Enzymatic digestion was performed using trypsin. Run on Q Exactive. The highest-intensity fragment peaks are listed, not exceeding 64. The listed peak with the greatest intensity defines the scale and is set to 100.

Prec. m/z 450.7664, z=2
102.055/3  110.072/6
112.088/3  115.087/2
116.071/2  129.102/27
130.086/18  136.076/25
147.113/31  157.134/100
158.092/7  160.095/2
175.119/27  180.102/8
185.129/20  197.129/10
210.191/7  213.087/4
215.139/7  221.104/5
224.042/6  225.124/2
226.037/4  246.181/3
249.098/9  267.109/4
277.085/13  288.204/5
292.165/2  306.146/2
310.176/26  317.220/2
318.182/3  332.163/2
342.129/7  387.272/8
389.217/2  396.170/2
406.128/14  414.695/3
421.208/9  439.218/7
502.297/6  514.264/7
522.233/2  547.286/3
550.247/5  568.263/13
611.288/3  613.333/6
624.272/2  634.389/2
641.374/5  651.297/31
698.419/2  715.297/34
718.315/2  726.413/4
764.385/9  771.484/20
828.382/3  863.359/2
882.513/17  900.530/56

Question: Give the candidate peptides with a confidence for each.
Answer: EIRDVIR (99%)

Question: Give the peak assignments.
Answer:
102.055,a1
112.088,imm(R-NH3)
158.092,y1-NH3
175.119,y1
215.139,a2
225.124,b2-H2O
288.204,y2
387.272,y3
502.297,y4
514.264,b4
613.333,b5
641.374,y5-NH3
698.419,a6
726.413,b6
771.484,y6
900.530,prec

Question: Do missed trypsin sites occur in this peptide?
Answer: The chain stayed uncut after R3, which makes 1.

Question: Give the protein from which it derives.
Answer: UvrABC system protein B (uvrB, P37954), residues 591 to 597.

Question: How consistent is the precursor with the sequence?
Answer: Theoretical m/z = 450.7667, thus error = -0.7 ppm.